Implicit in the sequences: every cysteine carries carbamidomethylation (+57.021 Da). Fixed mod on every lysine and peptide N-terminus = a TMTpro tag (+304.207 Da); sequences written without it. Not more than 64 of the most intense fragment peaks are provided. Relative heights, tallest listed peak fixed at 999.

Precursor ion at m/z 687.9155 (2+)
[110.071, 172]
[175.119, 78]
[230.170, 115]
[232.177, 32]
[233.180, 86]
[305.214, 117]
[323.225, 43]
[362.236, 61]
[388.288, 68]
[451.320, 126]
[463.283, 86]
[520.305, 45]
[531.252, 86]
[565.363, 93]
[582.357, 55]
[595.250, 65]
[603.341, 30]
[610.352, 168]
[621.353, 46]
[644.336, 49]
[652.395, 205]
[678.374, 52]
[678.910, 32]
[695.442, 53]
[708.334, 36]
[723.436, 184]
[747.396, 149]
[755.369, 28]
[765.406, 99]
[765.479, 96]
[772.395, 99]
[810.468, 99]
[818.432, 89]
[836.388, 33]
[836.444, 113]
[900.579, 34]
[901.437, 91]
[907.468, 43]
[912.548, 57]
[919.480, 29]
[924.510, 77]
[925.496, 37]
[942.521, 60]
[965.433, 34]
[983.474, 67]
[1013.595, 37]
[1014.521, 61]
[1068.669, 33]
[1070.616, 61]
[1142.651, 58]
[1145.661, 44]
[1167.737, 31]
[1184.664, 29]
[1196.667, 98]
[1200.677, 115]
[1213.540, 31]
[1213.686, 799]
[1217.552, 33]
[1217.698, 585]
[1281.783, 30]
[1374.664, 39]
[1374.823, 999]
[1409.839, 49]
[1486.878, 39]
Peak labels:
intact tag 305.214
b1+ 362.236
y1+ 451.320
b2+ 463.283
y2+ 565.363
a3+ 582.357
b3+ 610.352
y3+ 652.395
precursor-H2O++ 678.910
a4+ 695.442
b4+ 723.436
y4+ 765.479
b5+ 810.468
y5+ 912.548
b6+ 924.510
y6+ 1013.595
precursor+ 1374.823
Peptide: GTFLSNK [near certain]
Modifications: only the fixed ones | Formula: C50[13C]14H105N11[15N]4O17 | Theoretical neutral mass: 1373.8164 Da | Precursor error: +0.0 ppm | Matched intensity: 38% | Measured neutral mass: 1373.816 Da

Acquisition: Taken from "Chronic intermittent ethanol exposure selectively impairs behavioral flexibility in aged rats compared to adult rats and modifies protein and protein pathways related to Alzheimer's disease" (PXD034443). The sample analysed here came from Rattus norvegicus. Sample details: material: hippocampus; time: aged (70 weeks old at start); tmt mix: ethanol gavage and water gavage rats; fraction: 16. Protein digestion was performed with trypsin. These spectra were measured on Q Exactive HF.